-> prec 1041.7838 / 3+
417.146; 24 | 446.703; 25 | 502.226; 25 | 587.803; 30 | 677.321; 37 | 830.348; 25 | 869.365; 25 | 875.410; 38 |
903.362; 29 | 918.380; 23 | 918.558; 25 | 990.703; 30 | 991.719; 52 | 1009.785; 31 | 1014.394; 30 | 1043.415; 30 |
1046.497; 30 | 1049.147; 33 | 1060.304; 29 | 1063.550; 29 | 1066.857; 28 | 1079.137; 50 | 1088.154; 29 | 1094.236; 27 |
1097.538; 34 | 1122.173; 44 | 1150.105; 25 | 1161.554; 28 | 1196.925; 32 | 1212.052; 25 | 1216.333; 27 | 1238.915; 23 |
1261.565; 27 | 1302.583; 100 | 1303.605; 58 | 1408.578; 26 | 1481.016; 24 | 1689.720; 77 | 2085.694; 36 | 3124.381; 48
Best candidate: SKWEC(cam)AIFDSYSESMPANQQSC(cam)DLNR
Confidence: 60%
Observed mass: 3122.330 Da
Fragment ions: {"446.70": "y7++", "1302.58": "y11+", "875.41": "b7+", "502.23": "y8-NH3++"}

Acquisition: Organism: Mus musculus. Sample conditions: material: sperm from caudal epididymis; time: 8 weeks old; multiplexed genotypes: Tmem232 knockout and wild type. Protein cleavage by trypsin. Run on timsTOF Pro. Processing: isotope clusters collapsed and converted to charge 1; other peaks left as measured.